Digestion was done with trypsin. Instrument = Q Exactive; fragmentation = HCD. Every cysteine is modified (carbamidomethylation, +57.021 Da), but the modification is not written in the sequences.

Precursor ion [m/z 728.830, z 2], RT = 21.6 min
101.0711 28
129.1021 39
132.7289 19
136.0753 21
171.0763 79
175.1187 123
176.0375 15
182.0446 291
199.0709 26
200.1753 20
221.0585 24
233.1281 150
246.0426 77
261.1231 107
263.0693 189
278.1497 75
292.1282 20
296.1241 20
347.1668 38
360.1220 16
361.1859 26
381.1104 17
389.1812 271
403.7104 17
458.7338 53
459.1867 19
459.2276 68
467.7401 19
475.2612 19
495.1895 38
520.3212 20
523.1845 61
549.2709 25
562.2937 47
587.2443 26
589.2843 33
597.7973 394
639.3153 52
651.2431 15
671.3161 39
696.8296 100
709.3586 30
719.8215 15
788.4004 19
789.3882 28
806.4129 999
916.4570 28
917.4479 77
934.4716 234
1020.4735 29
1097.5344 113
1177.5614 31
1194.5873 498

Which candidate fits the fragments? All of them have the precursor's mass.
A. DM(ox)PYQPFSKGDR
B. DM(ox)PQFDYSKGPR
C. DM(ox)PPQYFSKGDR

It's A: DM(ox)PYQPFSKGDR. The b and y ions that match come to 18 for A, 8 for B and 12 for C.

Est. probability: 99%
Annotation: 101.0711 -> imm. Q, 136.0753 -> imm. Y, 175.1187 -> y1, 199.0709 -> b2-CH4SO, 233.1281 -> internal-PY-CO, 261.1231 -> internal-PY, 263.0693 -> b2, 292.1282 -> internal-YQ, 296.1241 -> b3-CH4SO, 347.1668 -> y3, 360.1220 -> b3, 389.1812 -> internal-PYQ, 403.7104 -> y7^2, 458.7338 -> y8-H2O^2, 459.1867 -> b4-CH4SO, 459.2276 -> y8-NH3^2, 467.7401 -> y8^2, 475.2612 -> y4, 495.1895 -> a4, 523.1845 -> b4, 549.2709 -> y9^2, 562.2937 -> y5, 587.2443 -> b5-CH4SO, 589.2843 -> y10-NH3^2, 597.7973 -> y10^2, 639.3153 -> y11-CH4SO^2, 651.2431 -> b5, 671.3161 -> y11^2, 696.8296 -> precursor-CH4SO^2, 709.3586 -> y6, 719.8215 -> precursor-H2O^2, 788.4004 -> y7-H2O, 789.3882 -> y7-NH3, 806.4129 -> y7, 916.4570 -> y8-H2O, 917.4479 -> y8-NH3, 934.4716 -> y8, 1097.5344 -> y9, 1177.5614 -> y10-NH3, 1194.5873 -> y10